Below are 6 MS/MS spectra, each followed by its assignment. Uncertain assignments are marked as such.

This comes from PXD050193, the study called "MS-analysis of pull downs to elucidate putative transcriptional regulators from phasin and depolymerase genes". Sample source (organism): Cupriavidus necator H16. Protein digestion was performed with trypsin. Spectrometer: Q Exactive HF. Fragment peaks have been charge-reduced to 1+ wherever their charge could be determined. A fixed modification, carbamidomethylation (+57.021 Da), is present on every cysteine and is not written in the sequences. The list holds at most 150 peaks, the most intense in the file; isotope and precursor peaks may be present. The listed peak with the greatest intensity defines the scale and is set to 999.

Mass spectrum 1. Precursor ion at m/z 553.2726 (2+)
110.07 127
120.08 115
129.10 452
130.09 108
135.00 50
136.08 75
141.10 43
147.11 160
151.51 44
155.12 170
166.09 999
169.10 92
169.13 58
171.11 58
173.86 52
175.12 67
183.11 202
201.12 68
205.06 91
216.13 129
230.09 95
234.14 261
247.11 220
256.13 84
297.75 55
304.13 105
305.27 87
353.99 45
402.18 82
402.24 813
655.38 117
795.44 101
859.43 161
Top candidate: VM[Oxidation]GM[Oxidation]GPVPASK
How sure: very high
Peak assignments: y_1-H2O+ = 129.10, y_1-NH3+ = 130.09, y_1+ = 147.11, b_2-CH4SO+ = 183.11, y_2-H2O+ = 216.13, y_2+ = 234.14, b_2+ = 247.11, internal-PAS = 256.13, b_3+ = 304.13, y_4+ = 402.24, y_7+ = 655.38, y_9-CH4SO+ = 795.44, y_9+ = 859.43

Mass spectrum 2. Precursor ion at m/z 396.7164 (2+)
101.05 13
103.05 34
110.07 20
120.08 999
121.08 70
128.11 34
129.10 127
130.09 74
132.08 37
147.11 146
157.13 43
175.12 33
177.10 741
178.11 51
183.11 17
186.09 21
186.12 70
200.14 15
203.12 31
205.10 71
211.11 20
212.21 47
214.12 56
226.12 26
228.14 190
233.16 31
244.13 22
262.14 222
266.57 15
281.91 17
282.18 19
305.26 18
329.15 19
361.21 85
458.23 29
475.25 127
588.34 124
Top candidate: GFINVDK
How sure: very high
Peak assignments: Imm-F = 120.08, Imm-F iso1 = 121.08, y_1-H2O+ = 129.10, y_1-NH3+ = 130.09, y_1+ = 147.11, a_2+ = 177.10, a_2+ iso1 = 178.11, internal-NV-CO = 186.12, internal-IN-CO = 200.14, b_2+ = 205.10, internal-NV = 214.12, internal-IN = 228.14, y_2-H2O+ = 244.13, y_2+ = 262.14, internal-NVD = 329.15, y_3+ = 361.21, y_4-NH3+ = 458.23, y_4+ = 475.25, y_5+ = 588.34

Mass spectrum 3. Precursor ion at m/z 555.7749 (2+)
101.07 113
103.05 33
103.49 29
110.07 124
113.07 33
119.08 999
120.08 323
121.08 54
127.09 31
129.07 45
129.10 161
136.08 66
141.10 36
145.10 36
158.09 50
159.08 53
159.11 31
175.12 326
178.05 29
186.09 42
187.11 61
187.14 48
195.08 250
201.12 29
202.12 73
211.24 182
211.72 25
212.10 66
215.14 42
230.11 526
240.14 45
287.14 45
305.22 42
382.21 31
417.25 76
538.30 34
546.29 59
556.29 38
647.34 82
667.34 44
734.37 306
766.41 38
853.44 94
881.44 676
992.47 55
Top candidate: TQFSTELER
How sure: very high
Peak assignments: Imm-Q = 101.07, Imm-F = 120.08, Imm-F iso1 = 121.08, y_1-NH3+ = 158.09, y_1+ = 175.12, a_2+ = 202.12, b_2-H2O+ = 212.10, b_2+ = 230.11, y_2-NH3+ = 287.14, y_3+ = 417.25, y_4+ = 546.29, y_5+ = 647.34, y_6+ = 734.37, y_7+ = 881.44, y_8-NH3+ = 992.47

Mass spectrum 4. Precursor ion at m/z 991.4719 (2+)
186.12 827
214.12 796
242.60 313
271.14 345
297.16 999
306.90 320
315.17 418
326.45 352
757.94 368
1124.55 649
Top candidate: NVTVNCVAPGFIDTDMTK
How sure: low
Peak assignments: a_2+ = 186.12, b_2+ = 214.12, b_3-H2O+ = 297.16, b_3+ = 315.17, y_10+ = 1124.55

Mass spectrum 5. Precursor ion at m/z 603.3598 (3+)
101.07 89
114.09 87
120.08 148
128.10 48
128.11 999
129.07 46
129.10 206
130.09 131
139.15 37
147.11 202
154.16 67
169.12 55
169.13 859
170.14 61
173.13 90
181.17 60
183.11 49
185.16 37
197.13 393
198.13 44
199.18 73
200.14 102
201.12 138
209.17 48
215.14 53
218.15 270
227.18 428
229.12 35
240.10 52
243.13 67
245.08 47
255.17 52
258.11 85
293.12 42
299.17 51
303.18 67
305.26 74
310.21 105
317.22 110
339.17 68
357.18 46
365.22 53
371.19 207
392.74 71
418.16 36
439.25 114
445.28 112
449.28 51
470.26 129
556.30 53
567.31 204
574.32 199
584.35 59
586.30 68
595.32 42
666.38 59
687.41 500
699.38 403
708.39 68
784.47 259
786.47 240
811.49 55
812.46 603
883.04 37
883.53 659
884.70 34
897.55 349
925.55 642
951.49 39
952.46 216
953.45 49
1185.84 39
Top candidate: ISNIRDLLPVLEQVAK
How sure: very high
Peak assignments: Imm-Q = 101.07, y_1-H2O+ = 129.10, y_1-NH3+ = 130.09, y_1+ = 147.11, internal-PV-CO = 169.13, internal-PV-CO iso1 = 170.14, a_2+ = 173.13, b_2-H2O+ = 183.11, internal-PV = 197.13, internal-PV iso1 = 198.13, internal-LL-CO = 199.18, y_2-H2O+ = 200.14, b_2+ = 201.12, internal-LE-CO = 215.14, y_2+ = 218.15, internal-LL = 227.18, internal-DL = 229.12, internal-EQ-H2O = 240.10, internal-LE = 243.13, internal-EQ = 258.11, internal-QVA = 299.17, internal-LPV = 310.21, y_3+ = 317.22, internal-EQV-H2O = 339.17, internal-EQV = 357.18, internal-LEQ = 371.19, internal-DLLP = 439.25, y_4+ = 445.28, internal-VLEQ = 470.26, y_5-H2O+ = 556.30, internal-PVLEQ = 567.31, y_5+ = 574.32, b_5+ = 584.35, internal-PVLEQV = 666.38, y_6+ = 687.41, b_6+ = 699.38, a_7+ = 784.47, y_7+ = 786.47, b_7+ = 812.46, y_8+ = 883.53, a_8+ = 897.55, b_8+ = 925.55

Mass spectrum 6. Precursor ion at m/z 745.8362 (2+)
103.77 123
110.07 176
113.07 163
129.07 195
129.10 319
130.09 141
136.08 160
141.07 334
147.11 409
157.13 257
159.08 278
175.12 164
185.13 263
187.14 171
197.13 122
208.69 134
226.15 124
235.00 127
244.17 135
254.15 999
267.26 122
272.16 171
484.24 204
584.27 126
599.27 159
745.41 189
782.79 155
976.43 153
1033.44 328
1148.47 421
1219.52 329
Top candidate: GTLADGTEFDSSYK
How sure: very high
Peak assignments: y_1-H2O+ = 129.10, y_1-NH3+ = 130.09, Imm-Y = 136.08, b_2-H2O+ = 141.07, y_1+ = 147.11, internal-LA-CO = 157.13, b_2+ = 159.08, internal-LA = 185.13, a_3+ = 244.17, b_3-H2O+ = 254.15, b_3+ = 272.16, y_4+ = 484.24, y_5+ = 599.27, y_8+ = 976.43, y_9+ = 1033.44, y_10+ = 1148.47, y_11+ = 1219.52